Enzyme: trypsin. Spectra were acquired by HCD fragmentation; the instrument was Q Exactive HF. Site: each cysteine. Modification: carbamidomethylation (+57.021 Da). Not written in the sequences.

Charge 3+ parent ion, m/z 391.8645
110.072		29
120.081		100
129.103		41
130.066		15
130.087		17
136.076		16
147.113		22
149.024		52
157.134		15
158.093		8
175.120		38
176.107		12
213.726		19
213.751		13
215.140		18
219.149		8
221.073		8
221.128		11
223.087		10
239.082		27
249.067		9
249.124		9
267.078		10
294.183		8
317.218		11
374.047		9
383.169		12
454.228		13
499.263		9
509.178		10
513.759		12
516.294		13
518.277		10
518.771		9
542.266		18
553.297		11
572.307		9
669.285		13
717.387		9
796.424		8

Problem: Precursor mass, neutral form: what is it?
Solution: 1172.572 Da, where the mass equals 3 times (m/z − 1.00728).

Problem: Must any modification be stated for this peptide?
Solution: No reportable modification.

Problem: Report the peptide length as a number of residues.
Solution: Length: 10 residues.

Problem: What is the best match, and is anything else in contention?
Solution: FTEDKFTSAK (confident, 99%)

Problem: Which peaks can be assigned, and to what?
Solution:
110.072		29 unknown
120.081		100 immonium F
129.103		41 y1-H2O
130.066		15 unknown
130.087		17 y1-NH3
136.076		16 unknown
147.113		22 y1
149.024		52 unknown
157.134		15 unknown
158.093		8 unknown
175.120		38 unknown
176.107		12 unknown
213.726		19 unknown
213.751		13 unknown
215.140		18 unknown
219.149		8 unknown
221.073		8 unknown
221.128		11 a2
223.087		10 unknown
239.082		27 unknown
249.067		9 unknown
249.124		9 b2
267.078		10 unknown
294.183		8 unknown
317.218		11 unknown
374.047		9 unknown
383.169		12 unknown
454.228		13 y8-H2O++
499.263		9 unknown
509.178		10 unknown
513.759		12 y9++
516.294		13 unknown
518.277		10 unknown
518.771		9 unknown
542.266		18 unknown
553.297		11 y5
572.307		9 unknown
669.285		13 unknown
717.387		9 unknown
796.424		8 y7